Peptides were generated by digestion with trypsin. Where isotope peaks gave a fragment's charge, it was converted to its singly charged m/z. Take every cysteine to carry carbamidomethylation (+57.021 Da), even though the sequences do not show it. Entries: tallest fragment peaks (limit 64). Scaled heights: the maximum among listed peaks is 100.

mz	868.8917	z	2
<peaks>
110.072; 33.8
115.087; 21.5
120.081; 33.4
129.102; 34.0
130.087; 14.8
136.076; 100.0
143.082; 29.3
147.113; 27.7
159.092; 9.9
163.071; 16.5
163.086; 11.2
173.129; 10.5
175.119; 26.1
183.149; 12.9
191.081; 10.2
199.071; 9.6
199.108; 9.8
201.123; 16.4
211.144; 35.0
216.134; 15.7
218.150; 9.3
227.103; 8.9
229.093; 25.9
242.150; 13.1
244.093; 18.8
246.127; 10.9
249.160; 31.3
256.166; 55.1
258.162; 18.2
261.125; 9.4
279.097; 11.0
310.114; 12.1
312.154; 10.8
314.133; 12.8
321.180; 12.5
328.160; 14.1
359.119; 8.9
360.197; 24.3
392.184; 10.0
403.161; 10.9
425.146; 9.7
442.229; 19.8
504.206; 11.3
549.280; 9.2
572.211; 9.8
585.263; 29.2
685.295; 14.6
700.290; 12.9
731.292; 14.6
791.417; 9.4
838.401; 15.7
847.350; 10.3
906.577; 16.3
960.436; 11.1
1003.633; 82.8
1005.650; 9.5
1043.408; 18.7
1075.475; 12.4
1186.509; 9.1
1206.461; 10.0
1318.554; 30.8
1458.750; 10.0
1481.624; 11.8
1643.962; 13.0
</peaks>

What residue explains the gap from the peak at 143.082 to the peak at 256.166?
A gap of 113.084 fits leucine or isoleucine (L/I), residue mass 113.084.

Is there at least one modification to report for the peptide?
Nope.

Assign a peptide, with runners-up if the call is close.
1. AALYDQDLFDHGDLSG (99%)

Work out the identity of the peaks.
163.07 y_2+ +SG, 585.26 y_6+, 700.29 y_7+ +D, 960.44 y_9+ +LF, 1075.48 y_10+ +D, 1318.55 y_12+ +DQ, 1481.62 y_13+ +Y, 143.08 b_2+ +AA, 256.17 b_3+ +L, 1186.51 y_11-NH3+, 115.09 a_2+, 310.11 internal DHG, 359.12 internal DQD, 392.18 internal LYD, 110.07 H immonium, 120.08 F immonium, 136.08 Y immonium